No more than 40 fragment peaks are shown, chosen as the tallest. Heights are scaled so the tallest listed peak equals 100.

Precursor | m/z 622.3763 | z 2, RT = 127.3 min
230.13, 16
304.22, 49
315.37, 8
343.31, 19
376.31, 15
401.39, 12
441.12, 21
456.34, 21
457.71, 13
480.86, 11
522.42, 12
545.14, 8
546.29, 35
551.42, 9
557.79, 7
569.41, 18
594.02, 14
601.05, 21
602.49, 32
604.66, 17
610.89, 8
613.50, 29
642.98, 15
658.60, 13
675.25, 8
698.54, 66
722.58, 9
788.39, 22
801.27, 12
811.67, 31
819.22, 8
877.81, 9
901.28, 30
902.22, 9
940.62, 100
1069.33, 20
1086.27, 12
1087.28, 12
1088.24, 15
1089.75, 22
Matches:
  (+229.16)-LLLELEER - very strong
Mods: a TMT 6/10/11-plex tag on the N-terminus | Formula: C53[13C]4H99N12[15N]O17 | Calculated mass: 1242.7386 Da | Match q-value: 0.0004 | Protein match: Zinc finger protein 219 (ZNF219, Q9P2Y4) | Position in protein: 119-126 | Organism: Homo sapiens | Order taken from the database: E7-R8
Matched peaks: y2 = 304.22; a1 = 315.37; b1 = 343.31; b2 = 456.34; y4 = 546.29; b3-H2O = 551.42; b3 = 569.41; precursor-H2O 2+ = 613.50; y5 = 675.25; b4 = 698.54; y6 = 788.39; b5 = 811.67; y7 = 901.28; y7 iso1 = 902.22; b6 = 940.62

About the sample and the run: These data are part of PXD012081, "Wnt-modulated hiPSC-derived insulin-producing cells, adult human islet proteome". The material is from Homo sapiens. Recorded for this sample: run type: fraction series; material: hiPSC-derived pancreatic endocrine cells and adult pancreatic islets (mixed in TMT pool); extract: basic pH reversed-phase peptide fraction. The proteins were cleaved with trypsin. MS/MS on Orbitrap Fusion, fragmentation by CID. The fragment scans are low resolution (about ±0.5 m/z).